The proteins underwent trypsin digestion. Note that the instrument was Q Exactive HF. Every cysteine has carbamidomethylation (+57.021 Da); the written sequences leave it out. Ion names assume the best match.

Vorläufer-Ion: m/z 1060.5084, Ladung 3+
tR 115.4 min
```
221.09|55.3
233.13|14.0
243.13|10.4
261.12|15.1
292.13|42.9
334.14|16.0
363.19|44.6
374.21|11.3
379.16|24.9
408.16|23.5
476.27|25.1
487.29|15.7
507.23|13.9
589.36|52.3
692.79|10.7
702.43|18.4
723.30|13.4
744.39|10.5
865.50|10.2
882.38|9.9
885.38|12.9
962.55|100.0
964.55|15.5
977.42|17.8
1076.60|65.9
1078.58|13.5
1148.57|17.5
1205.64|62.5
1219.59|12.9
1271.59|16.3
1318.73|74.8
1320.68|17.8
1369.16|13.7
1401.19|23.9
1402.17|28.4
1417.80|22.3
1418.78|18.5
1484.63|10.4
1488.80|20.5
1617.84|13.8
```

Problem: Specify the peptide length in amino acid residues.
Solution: A total of 28 residues.

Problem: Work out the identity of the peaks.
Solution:
363.19: y3
476.27: y4
589.36: y5
702.43: y6
865.50: y7
962.55: y8
1076.60: y9
1205.64: y10
1318.73: y11
1417.80: y12
1617.84: y14
1401.19: y24(2+)
221.09: b2
292.13: b3
379.16: b4
885.38: b8
233.13: int(PY-28)
243.13: int(LE)
261.12: int(PY)
374.21: int(PYI)
408.16: int(PYM(ox))
487.29: int(PYIL)
507.23: int(PYM(ox)V)
723.30: int(PYM(ox)VTD)

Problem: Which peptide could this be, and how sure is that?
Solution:
* GYASPYM(ox)VTDSDKMEAVLENPYILITDK (highly likely, 90%)
* GYASPYMVTDSDKM(ox)EAVLENPYILITDK (less likely, 5%)
The fragments leave the site open.

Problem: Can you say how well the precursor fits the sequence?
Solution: Against the calculated m/z of 1060.5103, the error is -1.8 ppm.